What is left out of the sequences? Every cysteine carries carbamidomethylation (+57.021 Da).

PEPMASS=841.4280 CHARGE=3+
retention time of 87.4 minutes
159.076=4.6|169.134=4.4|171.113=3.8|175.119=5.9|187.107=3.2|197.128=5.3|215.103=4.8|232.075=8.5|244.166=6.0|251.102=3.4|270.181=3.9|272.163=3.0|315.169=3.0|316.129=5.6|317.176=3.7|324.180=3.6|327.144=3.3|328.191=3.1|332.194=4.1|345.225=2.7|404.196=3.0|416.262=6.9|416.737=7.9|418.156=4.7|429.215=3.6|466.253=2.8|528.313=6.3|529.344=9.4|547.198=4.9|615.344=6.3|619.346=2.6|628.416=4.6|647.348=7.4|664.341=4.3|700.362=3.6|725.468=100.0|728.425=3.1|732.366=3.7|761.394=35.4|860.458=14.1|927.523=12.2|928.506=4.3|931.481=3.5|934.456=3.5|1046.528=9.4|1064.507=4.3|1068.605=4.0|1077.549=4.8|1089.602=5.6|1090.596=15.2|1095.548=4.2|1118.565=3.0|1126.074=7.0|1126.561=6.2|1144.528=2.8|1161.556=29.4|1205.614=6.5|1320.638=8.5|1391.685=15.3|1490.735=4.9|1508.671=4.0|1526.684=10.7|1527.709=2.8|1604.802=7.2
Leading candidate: TGLPPITTHNVADDYSDPVLAGIR, probability 90%
Molecular formula: C111H176N30O37 | Monoisotopic mass: 2521.2813 Da | Precursor error: -7.6 ppm | Matched intensity: 51% | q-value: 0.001
Matched peaks:
159.076=4.6 <b2+>|169.134=4.4 <int(PV-CO)>|171.113=3.8 <int(GL)>|175.119=5.9 <y1+>|187.107=3.2 <?>|197.128=5.3 <int(PV)>|215.103=4.8 <?>|232.075=8.5 <?>|244.166=6.0 <a3+>|251.102=3.4 <int(YS)>|270.181=3.9 <?>|272.163=3.0 <b3+>|315.169=3.0 <?>|316.129=5.6 <?>|317.176=3.7 <?>|324.180=3.6 <?>|327.144=3.3 <?>|328.191=3.1 <?>|332.194=4.1 <?>|345.225=2.7 <y3+>|404.196=3.0 <?>|416.262=6.9 <y4+>|416.737=7.9 <?>|418.156=4.7 <?>|429.215=3.6 <?>|466.253=2.8 <?>|528.313=6.3 <?>|529.344=9.4 <y5+>|547.198=4.9 <?>|615.344=6.3 <?>|619.346=2.6 <?>|628.416=4.6 <y6+>|647.348=7.4 <int(PPITTH)>|664.341=4.3 <int(PITTHN)>|700.362=3.6 <?>|725.468=100.0 <y7+>|728.425=3.1 <?>|732.366=3.7 <?>|761.394=35.4 <?>|860.458=14.1 <?>|927.523=12.2 <y9+>|928.506=4.3 <?>|931.481=3.5 <?>|934.456=3.5 <?>|1046.528=9.4 <?>|1064.507=4.3 <?>|1068.605=4.0 <?>|1077.549=4.8 <y20++>|1089.602=5.6 <?>|1090.596=15.2 <y10+>|1095.548=4.2 <?>|1118.565=3.0 <?>|1126.074=7.0 <y21++>|1126.561=6.2 <?>|1144.528=2.8 <?>|1161.556=29.4 <?>|1205.614=6.5 <y11+>|1320.638=8.5 <y12+>|1391.685=15.3 <y13+>|1490.735=4.9 <y14+>|1508.671=4.0 <?>|1526.684=10.7 <?>|1527.709=2.8 <?>|1604.802=7.2 <y15+>

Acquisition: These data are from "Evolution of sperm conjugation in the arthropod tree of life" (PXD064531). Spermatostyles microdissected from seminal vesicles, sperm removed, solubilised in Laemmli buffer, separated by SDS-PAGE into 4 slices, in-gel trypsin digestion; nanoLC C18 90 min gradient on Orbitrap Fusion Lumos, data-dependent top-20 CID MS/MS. Experimental condition: organism: Cuerna striata; material: spermatostyles (pooled from several males); extract: SDS-PAGE gel slice, in-gel tryptic digest; fraction: gel slice 3. Proteins were subjected to digestion with trypsin. Instrument used: Orbitrap Fusion Lumos.